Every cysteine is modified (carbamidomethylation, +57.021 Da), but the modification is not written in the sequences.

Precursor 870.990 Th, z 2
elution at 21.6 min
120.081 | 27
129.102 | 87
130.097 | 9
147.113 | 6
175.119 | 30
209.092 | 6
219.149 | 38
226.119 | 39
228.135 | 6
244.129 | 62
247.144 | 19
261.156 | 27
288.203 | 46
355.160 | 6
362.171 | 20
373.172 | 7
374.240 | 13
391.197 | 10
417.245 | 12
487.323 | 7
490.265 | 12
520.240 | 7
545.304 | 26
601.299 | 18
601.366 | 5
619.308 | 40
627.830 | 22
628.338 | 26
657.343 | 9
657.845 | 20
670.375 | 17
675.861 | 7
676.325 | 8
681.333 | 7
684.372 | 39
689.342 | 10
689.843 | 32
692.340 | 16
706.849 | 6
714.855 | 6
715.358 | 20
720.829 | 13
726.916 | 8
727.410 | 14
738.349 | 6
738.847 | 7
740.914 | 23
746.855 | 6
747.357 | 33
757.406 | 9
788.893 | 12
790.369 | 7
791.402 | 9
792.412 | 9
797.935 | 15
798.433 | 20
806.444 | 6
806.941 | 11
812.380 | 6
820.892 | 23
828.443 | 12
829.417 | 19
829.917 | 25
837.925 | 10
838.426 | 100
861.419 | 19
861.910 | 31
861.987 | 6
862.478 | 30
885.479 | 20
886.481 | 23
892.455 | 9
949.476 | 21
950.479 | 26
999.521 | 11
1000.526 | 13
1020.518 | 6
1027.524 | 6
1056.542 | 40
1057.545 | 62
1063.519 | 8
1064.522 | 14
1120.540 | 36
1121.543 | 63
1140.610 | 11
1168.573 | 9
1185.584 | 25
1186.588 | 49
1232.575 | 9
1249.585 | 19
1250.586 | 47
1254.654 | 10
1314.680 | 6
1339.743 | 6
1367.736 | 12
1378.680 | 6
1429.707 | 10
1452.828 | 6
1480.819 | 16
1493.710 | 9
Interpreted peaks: y1+ +K (147.113), y2+ +N (261.156), y3+ +L (374.240), y4+ +L (487.323), y5+ +N (601.366), y14++ (757.406), y15++ +V (806.941), b10+ (1027.524), b11+ +L (1140.610), b12+ +N (1254.654), b12++ (627.830), b13+ +L (1367.736), b13++ (684.372), b14+ +L (1480.819), b14++ (740.914), b15++ +N (797.935), y1-H2O+ (129.102), y2-NH3+ (244.129), y15-NH3++ (798.433), b13-NH3++ (675.861), a13+ (1339.743), a14+ (1452.828), parent-H2O++ (861.987), parent-NH3++ (862.478), b12++ isotope (628.338)
Top hit: KVSGQGRDQALNLLNK
Confidence: confident, 99%
Formula: C73H129N25O24
Calculated mass: 1739.9642 Da
Cleavages seen: 8 of 15
Protein match: Protein unc-45 homolog B (UNC45B, Q8IWX7)
Protein's organism: Homo sapiens
Residues the ladder does not order: S3-A10

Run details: Origin (species): Homo sapiens. Recorded for this sample: material: right atrium biopsy; clinical group: mitral valve regurgitation; fraction: 8. The enzyme used for digestion was trypsin. Spectra were acquired by HCD fragmentation; the instrument was Q Exactive.